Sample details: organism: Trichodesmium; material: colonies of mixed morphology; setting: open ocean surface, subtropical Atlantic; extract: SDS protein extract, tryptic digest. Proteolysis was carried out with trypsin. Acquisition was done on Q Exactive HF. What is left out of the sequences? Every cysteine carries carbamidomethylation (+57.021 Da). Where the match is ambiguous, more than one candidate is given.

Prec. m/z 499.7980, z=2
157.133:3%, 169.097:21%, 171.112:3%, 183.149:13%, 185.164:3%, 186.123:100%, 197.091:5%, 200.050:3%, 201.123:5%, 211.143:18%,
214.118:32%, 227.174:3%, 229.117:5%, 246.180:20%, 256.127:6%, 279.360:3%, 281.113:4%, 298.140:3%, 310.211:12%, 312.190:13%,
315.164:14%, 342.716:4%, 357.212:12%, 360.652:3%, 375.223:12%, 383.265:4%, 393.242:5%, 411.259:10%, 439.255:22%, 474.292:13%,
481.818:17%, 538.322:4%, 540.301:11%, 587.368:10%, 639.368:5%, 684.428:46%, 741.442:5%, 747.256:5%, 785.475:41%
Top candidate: NVTPLVEVK (99%)
PTMs: none
Monoisotopic mass: 997.5808 Da
Bond coverage: 6 of 8
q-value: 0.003
Precursor neutral mass: 997.581 Da
Peak labels: 186.123 -> a2 | 684.428 -> y6 | 785.475 -> y7 | 214.118 -> b2 | 439.255 -> internal PLVE | 246.180 -> y2 | 211.143 -> internal PL | 315.164 -> b3 | 474.292 -> y4 | 312.190 -> internal TPL | 183.149 -> internal PL-28 | 375.223 -> y3 | 310.211 -> internal PLV | 357.212 -> y3-18 | 411.259 -> internal VTPL | 587.368 -> y5 | 201.123 -> internal VT | 229.117 -> internal VE | 197.091 -> b2-17 | 393.242 -> y7^2+ | 342.716 -> y6^2+ | 538.322 -> internal PLVEV | 298.140 -> b3-17